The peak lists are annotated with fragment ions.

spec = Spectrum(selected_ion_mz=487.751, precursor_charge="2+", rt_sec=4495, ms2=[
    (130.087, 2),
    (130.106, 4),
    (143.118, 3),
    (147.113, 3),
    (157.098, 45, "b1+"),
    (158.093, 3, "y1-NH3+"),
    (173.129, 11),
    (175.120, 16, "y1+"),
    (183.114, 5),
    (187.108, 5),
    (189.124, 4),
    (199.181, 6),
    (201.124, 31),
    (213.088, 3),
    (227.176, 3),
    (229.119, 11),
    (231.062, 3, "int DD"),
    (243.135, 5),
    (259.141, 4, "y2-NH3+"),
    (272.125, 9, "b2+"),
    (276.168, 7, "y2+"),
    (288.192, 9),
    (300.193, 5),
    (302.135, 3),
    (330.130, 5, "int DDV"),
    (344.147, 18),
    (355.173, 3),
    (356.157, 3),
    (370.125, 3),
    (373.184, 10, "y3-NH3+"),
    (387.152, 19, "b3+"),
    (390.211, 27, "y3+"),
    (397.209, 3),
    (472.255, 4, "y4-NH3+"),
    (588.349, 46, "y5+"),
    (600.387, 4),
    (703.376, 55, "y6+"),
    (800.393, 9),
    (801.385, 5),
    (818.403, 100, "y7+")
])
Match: (carb)-IDDVVNTR
P(correct): 0.85
Mods: carbamylation on the N-terminus
Elemental formula: C39H67N13O16
Explained intensity: 69%
Cleavages seen: 6 of 7
Protein: T-complex protein 1 subunit delta (CCT4, P50991)
Species: Homo sapiens
Precursor neutral mass: 973.487 Da
Order not shown by the fragments: none

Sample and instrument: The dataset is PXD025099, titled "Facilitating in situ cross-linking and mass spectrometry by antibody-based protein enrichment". Source species: Homo sapiens. Sample details: material: cells; treatment: in situ cross-linking with DSS; extract: anti-CCT antibody immunoprecipitation. The protein sample was treated with trypsin for digestion. Mass spectrometer: Q Exactive HF. Fragmentation method: HCD.